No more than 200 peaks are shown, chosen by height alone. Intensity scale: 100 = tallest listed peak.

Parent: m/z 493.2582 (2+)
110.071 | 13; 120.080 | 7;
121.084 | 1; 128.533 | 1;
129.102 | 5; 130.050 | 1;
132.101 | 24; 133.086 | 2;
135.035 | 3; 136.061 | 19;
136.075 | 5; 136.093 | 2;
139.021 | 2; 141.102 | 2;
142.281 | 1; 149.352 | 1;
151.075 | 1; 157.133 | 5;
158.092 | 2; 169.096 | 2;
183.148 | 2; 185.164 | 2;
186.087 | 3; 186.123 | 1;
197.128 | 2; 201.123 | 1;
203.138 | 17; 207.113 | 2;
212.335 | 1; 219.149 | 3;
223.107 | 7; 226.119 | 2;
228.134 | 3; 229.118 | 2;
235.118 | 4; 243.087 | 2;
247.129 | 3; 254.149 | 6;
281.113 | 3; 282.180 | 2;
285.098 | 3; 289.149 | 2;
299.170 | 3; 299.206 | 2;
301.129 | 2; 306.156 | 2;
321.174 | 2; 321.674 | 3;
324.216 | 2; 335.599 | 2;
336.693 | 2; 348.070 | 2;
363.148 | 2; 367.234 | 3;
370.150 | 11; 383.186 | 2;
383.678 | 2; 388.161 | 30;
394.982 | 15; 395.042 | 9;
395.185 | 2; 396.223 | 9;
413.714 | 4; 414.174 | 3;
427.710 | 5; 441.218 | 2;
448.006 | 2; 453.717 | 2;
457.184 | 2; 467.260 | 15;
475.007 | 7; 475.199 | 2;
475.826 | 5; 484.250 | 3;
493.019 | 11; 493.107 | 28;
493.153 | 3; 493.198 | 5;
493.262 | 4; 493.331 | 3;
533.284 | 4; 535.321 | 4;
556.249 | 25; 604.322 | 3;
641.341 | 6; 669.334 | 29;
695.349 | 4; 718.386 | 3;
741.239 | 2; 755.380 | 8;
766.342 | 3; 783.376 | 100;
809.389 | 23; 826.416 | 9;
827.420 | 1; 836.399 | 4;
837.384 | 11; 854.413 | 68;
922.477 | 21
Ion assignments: y1 at 132.101 | y2 at 203.138 | b3 at 388.161 | b5 at 556.249 | b6 at 669.334 | b7 at 783.376 | b8 at 854.413 | b8 2+ at 427.710 | y3-H2O at 299.170 | y7-NH3 at 718.386 | b3-H2O at 370.150 | b7-NH3 at 766.342 | b7-H2O 2+ at 383.186 | b7-NH3 2+ at 383.678 | b8-H2O at 836.399 | b8-NH3 at 837.384 | a2 at 223.107 | a6 at 641.341 | a7 at 755.380 | a8 at 826.416 | prec-H2O 2+ at 484.250 | internal PA-CO at 141.102 | internal NA-CO at 158.092 | internal PA at 169.096 | internal NA at 186.087 | internal LN at 228.134 | internal HP at 235.118 | internal PAL at 282.180 | internal YH at 301.129 | internal HPA at 306.156 | internal PALN at 396.223 | internal PALNA at 467.260 | H immonium at 110.071 | Y immonium at 136.075 | a8 iso1 at 827.420
Best match: SYHPALNAI
Probability correct: 98%
Also possible: none
Formula: C45H68N12O13
Precursor error: -1.0 ppm
Matched intensity: 61%
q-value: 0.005
Taxon: Homo sapiens

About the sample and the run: Source organism: Homo sapiens. Conditions of this sample: strain: CAMA-1; material: cell line; health: breast adenocarcinoma (HR+); treatment: vehicle (DMSO). No protease step here; the peptides were measured undigested. Instrument: LTQ FT.